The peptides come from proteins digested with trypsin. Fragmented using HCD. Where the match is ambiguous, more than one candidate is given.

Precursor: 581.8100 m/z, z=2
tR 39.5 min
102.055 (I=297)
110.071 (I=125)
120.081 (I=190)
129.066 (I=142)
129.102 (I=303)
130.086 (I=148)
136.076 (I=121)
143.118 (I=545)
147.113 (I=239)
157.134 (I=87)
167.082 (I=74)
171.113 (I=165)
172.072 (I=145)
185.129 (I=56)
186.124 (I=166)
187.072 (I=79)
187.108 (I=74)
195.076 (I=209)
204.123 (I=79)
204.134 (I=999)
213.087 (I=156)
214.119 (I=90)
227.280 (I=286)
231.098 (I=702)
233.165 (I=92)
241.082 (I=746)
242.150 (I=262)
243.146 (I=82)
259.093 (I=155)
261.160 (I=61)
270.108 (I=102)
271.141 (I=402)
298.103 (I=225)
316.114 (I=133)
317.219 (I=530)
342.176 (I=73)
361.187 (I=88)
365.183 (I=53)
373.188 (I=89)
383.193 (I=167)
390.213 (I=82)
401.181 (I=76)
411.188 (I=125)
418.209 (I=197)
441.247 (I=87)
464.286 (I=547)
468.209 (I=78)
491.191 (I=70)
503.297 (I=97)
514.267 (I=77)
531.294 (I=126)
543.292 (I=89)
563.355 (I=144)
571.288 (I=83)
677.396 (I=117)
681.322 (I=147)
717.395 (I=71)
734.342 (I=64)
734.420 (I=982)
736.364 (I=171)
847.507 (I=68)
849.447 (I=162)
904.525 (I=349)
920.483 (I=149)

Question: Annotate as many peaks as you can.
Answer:
mz,ion
147.113,y1
204.134,y2
317.219,y3
464.286,y4
563.355,y5
677.396,y6
734.420,y7
847.507,y8
904.525,y9
259.093,b2
316.114,b3
129.102,y1-H2O
130.086,y1-NH3
186.124,y2-H2O
187.108,y2-NH3
717.395,y7-NH3
241.082,b2-H2O
298.103,b3-H2O
411.188,b4-H2O
468.209,b5-H2O
681.322,b7-H2O
102.055,a1
231.098,a2
143.118,internal GL-CO
171.113,internal GL
172.072,internal GN
187.072,internal EG
214.119,internal NV
233.165,internal FI-CO
261.160,internal FI
271.141,internal GNV
342.176,internal GLGN
361.187,internal NVF
418.209,internal GNVF
120.081,immonium F

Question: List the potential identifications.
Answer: EEGLGNVFIGK [0.99]

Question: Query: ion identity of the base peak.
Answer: That peak, m/z 204.134, is y2: the last 2 residues (GK), charge 1+.